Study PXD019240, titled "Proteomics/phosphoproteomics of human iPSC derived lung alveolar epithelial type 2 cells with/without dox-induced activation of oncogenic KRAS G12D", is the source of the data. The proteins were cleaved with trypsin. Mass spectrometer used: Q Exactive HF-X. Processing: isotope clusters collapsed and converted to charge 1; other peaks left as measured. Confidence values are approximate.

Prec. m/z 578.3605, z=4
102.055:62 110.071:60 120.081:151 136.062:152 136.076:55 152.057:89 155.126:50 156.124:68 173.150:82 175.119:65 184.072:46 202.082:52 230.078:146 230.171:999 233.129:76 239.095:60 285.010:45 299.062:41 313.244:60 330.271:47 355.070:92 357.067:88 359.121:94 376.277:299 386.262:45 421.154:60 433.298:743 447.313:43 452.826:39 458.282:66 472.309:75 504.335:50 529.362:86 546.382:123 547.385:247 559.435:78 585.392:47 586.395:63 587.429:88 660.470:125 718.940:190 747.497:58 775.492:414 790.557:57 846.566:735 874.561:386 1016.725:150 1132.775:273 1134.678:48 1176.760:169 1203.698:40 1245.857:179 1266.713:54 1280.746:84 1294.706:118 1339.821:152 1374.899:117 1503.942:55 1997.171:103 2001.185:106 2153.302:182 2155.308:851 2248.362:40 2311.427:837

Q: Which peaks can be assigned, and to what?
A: 136.076 -> Y immonium, 230.171 -> tag ion, 376.277 -> y1, 421.154 -> int(PYC(cam)), 433.298 -> y2, 559.435 -> a1, 587.429 -> b1, 718.940 -> y8²⁺, 747.497 -> a3, 775.492 -> b3, 790.557 -> y3, 846.566 -> a4, 874.561 -> b4, 1016.725 -> y5, 1134.678 -> b6, 1176.760 -> y6, 1266.713 -> a7, 1294.706 -> b7, 1339.821 -> y7

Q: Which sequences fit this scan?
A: {"(tmt)-K(tmt)MGVPYC(cam)IIK(tmt)GK(tmt)": "99%"}